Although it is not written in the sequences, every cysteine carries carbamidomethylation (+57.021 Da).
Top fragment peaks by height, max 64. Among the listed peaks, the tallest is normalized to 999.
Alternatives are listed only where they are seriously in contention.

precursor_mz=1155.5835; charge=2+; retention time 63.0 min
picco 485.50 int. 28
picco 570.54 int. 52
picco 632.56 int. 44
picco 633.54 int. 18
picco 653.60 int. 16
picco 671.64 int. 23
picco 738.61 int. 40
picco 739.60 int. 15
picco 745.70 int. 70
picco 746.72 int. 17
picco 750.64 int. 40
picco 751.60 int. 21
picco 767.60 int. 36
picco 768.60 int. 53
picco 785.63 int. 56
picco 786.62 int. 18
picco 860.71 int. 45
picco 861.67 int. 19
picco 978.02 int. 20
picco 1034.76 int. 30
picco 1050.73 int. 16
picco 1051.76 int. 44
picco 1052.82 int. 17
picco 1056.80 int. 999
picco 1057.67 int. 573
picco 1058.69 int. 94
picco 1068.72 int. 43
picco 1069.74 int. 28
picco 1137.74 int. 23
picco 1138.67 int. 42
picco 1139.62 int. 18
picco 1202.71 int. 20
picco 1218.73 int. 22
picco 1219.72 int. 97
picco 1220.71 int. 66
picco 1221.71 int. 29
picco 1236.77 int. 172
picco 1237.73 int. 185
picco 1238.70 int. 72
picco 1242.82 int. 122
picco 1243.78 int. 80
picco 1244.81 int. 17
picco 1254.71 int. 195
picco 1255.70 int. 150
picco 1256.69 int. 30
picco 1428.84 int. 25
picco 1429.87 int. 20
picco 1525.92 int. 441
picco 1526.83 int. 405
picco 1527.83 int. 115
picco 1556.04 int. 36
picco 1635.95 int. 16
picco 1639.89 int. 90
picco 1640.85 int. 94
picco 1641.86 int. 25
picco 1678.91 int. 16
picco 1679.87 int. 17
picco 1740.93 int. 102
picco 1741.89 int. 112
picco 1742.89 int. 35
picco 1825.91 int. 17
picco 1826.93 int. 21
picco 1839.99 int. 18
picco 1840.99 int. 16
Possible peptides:
* DQINVTNPWSVPVDLFFYR (very strong)
PTMs: none
Intensity explained: 82%
Bond coverage: 10 of 18
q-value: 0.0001
From protein: Small ribosomal subunit protein uS2 (CHLREDRAFT_126059, A8IB25)
Measured neutral mass: 2309.152 Da
Order not shown by the fragments: D1-V5, S10-V11, P12-V13, F17-R19
Peak assignments: 485.50 -> y3 | 632.56 -> y4 | 745.70 -> y5 | 860.71 -> y6 | 1056.80 -> y8 | 1242.82 -> y10 | 1428.84 -> y11 | 1525.92 -> y12 | 1639.89 -> y13 | 1740.93 -> y14 | 570.54 -> b5 | 671.64 -> b6 | 785.63 -> b7 | 1068.72 -> b9 | 1254.71 -> b11 | 767.60 -> b7-H2O | 768.60 -> b7-NH3 | 1050.73 -> b9-H2O | 1051.76 -> b9-NH3 | 1236.77 -> b11-H2O | 1237.73 -> b11-NH3 | 633.54 -> y4 isotope | 746.72 -> y5 isotope | 786.62 -> b7 isotope | 861.67 -> y6 isotope | 1052.82 -> b9-NH3 isotope | 1057.67 -> y8 isotope | 1069.74 -> b9 isotope | 1238.70 -> b11-NH3 isotope | 1243.78 -> y10 isotope | 1255.70 -> b11 isotope | 1429.87 -> y11 isotope | 1526.83 -> y12 isotope | 1640.85 -> y13 isotope | 1741.89 -> y14 isotope

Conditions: The sample originates from Chlamydomonas reinhardtii. Sample conditions: run type: fraction series; material: whole cells; fraction: 50. Peptides were generated by digestion with trypsin. Fragmentation was carried out by CID. Fragment masses are of low resolution, good to about 0.5 m/z.